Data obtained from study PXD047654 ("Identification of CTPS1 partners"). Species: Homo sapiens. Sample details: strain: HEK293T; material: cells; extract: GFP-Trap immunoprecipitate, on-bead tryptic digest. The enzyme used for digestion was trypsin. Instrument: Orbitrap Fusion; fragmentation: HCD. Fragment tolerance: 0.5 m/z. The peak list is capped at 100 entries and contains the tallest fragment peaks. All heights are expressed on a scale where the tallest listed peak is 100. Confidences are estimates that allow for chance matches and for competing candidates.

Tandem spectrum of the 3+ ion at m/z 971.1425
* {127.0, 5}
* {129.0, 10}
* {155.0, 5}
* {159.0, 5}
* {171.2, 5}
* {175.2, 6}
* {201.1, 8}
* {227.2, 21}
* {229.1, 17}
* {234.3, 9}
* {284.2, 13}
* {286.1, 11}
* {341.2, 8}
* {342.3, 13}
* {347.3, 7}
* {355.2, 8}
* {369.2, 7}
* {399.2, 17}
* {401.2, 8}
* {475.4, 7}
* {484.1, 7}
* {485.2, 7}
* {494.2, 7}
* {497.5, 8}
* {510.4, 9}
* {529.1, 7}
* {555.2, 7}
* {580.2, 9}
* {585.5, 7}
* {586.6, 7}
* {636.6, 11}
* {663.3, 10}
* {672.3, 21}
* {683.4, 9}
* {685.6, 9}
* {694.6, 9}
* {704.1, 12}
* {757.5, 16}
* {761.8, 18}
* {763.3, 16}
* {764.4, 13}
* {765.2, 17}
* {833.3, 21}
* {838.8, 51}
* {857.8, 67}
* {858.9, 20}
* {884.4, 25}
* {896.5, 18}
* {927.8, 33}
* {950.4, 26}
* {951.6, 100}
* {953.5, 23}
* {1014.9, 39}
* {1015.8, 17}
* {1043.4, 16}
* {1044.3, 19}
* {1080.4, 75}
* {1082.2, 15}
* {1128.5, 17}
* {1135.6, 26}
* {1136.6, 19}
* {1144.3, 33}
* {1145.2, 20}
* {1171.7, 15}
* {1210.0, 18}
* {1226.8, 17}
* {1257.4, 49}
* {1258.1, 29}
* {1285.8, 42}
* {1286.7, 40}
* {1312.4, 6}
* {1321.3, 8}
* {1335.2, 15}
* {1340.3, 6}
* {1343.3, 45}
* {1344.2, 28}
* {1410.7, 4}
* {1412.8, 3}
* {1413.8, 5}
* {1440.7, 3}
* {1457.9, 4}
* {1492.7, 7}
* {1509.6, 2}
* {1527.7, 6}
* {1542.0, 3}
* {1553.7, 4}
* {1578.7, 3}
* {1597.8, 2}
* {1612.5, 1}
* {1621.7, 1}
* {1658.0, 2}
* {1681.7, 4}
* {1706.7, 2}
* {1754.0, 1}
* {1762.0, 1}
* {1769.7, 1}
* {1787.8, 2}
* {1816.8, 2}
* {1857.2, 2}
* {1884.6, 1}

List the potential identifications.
{"(+42.01)-ALDGPEQMELEEGKAGSGLRQYYLSK": "secure"}

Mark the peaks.
ion	m/z
y2 +SK	234.3
y3 +L	347.3
y4 +Y	510.4
y6 2+ +QY	401.2
y11 2+	636.6
y14 +GKA	1527.7
y17 2+ +LEE	950.4
y18 2+ +E	1014.9
y19 2+ +M	1080.4
y20 2+ +Q	1144.3
y20 3+	763.3
y22 2+ +PE	1257.4
y22 3+	838.8
y23 2+ +G	1285.8
y23 3+	857.8
y24 2+ +D	1343.3
b2 +(+42.01)-AL	227.2
b3 +D	342.3
b4 +G	399.2
b8	884.4
y1-H2O	129.0

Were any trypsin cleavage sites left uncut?
Uncut after K14 and R20; total 2.

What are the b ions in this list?
b2, b3, b4 and b8.